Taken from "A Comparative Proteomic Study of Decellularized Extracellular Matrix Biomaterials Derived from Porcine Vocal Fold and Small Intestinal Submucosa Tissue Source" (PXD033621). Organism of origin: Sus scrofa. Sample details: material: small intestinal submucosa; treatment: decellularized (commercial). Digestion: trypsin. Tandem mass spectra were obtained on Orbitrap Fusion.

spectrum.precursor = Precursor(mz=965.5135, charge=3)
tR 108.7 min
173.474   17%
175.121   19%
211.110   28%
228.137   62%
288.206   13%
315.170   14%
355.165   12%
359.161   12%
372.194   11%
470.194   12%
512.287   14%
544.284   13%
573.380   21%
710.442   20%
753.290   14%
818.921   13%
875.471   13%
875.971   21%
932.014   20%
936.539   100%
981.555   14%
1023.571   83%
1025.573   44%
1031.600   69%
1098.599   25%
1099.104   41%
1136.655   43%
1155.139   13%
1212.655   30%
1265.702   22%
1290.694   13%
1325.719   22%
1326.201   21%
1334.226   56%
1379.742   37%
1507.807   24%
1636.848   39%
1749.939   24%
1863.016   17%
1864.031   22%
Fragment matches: 175.121 y1, 288.206 y2, 573.380 y5, 710.442 y6, 936.539 y8, 1023.571 y9, 512.287 y9(2+), 1136.655 y10, 1265.702 y11, 1379.742 y12, 1507.807 y13, 1636.848 y14, 818.921 y14(2+), 1749.939 y15, 875.471 y15(2+), 1863.016 y16, 932.014 y16(2+), 981.555 y17(2+), 1098.599 y19(2+), 1155.139 y20(2+), 1212.655 y21(2+), 1290.694 y23(2+), 1334.226 y24(2+), 228.137 b2, 315.170 b3, 372.194 b4, 1325.719 y24-NH3(2+), 211.110 b2-NH3, 355.165 b4-NH3, 359.161 internal SGVD, 875.971 y15(2+) isotope, 1099.104 y19(2+) isotope, 1864.031 y16 isotope
Top candidate: VQSGVDLFSVLLEQNELSPEHTALLR (prob. 99%)
Mods: none
Chemical formula: C128H208N34O42
Calculated mass: 2893.5185 Da
Precursor error: +0.0 ppm
Matched intensity: 83%
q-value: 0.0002
Measured neutral mass: 2893.519 Da